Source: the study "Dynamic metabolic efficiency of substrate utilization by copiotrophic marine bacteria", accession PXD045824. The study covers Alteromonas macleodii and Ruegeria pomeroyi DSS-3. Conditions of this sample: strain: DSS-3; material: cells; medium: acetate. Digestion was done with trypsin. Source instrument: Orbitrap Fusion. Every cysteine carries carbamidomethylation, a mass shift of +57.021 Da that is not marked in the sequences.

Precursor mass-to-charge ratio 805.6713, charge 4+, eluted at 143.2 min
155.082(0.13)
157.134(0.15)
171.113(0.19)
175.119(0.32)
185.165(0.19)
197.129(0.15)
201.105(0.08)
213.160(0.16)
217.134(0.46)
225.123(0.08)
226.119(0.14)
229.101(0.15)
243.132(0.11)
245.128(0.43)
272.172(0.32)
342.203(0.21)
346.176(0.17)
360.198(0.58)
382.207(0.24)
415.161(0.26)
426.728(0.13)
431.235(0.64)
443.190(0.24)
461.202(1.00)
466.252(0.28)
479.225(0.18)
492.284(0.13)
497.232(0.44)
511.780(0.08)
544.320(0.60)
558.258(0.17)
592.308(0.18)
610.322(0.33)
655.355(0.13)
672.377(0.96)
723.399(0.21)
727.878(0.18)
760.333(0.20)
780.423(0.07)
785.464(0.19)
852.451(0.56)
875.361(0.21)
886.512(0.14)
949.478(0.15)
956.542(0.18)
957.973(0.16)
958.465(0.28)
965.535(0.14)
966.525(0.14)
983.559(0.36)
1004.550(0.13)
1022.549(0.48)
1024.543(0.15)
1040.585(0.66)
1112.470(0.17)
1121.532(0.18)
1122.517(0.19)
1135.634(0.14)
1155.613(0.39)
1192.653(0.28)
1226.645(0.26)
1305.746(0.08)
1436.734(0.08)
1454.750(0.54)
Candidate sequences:
* GLPGAGVDIIELGLPFTDPMADGPTIQLAGQR (confident)
Share of listed intensity explained: 69%; Bonds covered: 18 of 31; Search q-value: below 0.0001; Taxon: Ruegeria pomeroyi
Peak labels: 175.119 is y1+ | 360.198 is y3+ | 431.235 is y4+ | 544.320 is y5+ | 672.377 is y6+ | 785.464 is y7+ | 886.512 is y8+ | 983.559 is y9+ | 492.284 is y9++ | 1040.585 is y10+ | 1155.613 is y11+ | 1226.645 is y12+ | 1454.750 is y14+ | 727.878 is y14++ | 957.973 is y18++ | 171.113 is b2+ | 780.423 is b9+ | 1022.549 is b11+ | 1135.634 is b12+ | 1192.653 is b13+ | 1305.746 is b14+ | 655.355 is y6-NH3+ | 1436.734 is y14-H2O+ | 155.082 is PG internal | 201.105 is PM-CO internal | 217.134 is PF-CO internal | 225.123 is IE-H2O internal | 226.119 is PGA internal | 229.101 is PM internal | 243.132 is IE internal | 245.128 is PF internal | 342.203 is DII internal | 346.176 is PFT internal | 382.207 is PGAGV internal | 415.161 is DPMA internal | 461.202 is PFTD internal | 497.232 is PGAGVD internal | 558.258 is PFTDP internal